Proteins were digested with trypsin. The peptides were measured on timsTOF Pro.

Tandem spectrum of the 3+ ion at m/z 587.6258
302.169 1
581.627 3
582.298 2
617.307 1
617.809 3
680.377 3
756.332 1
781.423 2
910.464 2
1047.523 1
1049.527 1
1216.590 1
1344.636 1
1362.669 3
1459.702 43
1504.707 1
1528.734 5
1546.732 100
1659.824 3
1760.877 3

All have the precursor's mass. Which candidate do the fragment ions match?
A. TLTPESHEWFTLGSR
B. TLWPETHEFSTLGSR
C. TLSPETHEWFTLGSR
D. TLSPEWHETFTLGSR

D: TLSPEWHETFTLGSR.

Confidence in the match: 0.99
Peak annotations: 680.377 y6 | 781.423 y7 | 910.464 y8 | 1047.523 y9 | 617.307 y10++ | 1362.669 y11 | 1459.702 y12 | 1546.732 y13 | 1659.824 y14 | 302.169 b3 | 1216.590 y10-NH3 | 1344.636 y11-H2O | 1528.734 y13-H2O | 581.627 prec-H2O+++ | 1760.877 prec